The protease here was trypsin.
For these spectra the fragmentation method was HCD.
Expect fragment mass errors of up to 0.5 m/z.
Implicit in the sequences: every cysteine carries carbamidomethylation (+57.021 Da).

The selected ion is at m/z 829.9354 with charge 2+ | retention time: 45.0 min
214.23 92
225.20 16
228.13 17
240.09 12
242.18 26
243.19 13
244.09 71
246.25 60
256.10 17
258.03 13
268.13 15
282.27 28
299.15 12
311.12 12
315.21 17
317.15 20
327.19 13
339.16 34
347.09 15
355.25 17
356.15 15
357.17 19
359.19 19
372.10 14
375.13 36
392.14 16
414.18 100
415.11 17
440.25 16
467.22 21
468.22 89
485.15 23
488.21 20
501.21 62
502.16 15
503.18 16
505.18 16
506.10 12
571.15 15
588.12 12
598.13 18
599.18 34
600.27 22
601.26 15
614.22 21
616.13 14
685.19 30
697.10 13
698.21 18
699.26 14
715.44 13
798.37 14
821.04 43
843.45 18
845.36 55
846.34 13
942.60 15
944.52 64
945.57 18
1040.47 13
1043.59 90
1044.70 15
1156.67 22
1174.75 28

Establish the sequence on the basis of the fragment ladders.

Converting the precursor at m/z 829.9354 (2+) to neutral mass gives 1657.856 Da.

y ladder from the C-terminus, baseline water + proton = 19.018:
y2 246.25: +227.23 = possibly A + R, or K/Q + V, or L/I + N
y3 317.15: +70.90 = A
y4 414.18: +97.03 = P
y5 501.21: +87.03 = S
y6 614.22: +113.01 = L/I
y7 685.19: +70.97 = A
y8 845.36: +160.17 = C(+57.02)
y9 944.52: +99.16 = V
y10 1043.59: +99.07 = V
y11 1174.75: +131.16 = M
Last y -> MH+ (whole peptide): 484.11 = a stretch that the mass alone does not identify

From a start of one proton (1.007), the b ions read from the N-terminal end:
b2 242.18: +241.17 = possibly K/Q + L/I
b3 299.15: +56.97 = G
b 485.15: +186.00 = possibly W, or A + D, or E + G, or S + V
b 616.13: +130.98 = M
b 715.44: +99.31 = V

These singly charged ions give only part of the sequence: [241.17]G[186.00]MVVCALSPA[227.23]. Each L may be isoleucine.

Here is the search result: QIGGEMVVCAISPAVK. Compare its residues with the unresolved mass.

241.17 = QI (calculated 241.143)
186.00 = GE (calculated 186.064)
227.23 = VK (calculated 227.163)
Its calculated mass is 1657.853 Da, and the precursor gives 1657.856.

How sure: 0.99
Annotated peaks: 214.23 (a2), 225.20 (b2-NH3), 228.13 (y2-H2O), 242.18 (b2), 246.25 (y2), 299.15 (b3), 317.15 (y3), 339.16 (b4-NH3), 414.18 (y4), 415.11 (y4 isotope), 467.22 (b5-H2O), 468.22 (b5-NH3), 485.15 (b5), 501.21 (y5), 502.16 (y5 isotope), 588.12 (a6 or y11^2+), 598.13 (b6-H2O), 599.18 (b6-NH3), 614.22 (y6), 616.13 (b6), 685.19 (y7), 698.21 (b7-NH3), 715.44 (b7), 821.04 (p-H2O^2+), 845.36 (y8), 846.34 (y8 isotope), 944.52 (y9), 945.57 (y9 isotope), 1043.59 (y10), 1044.70 (y10 isotope), 1174.75 (y11)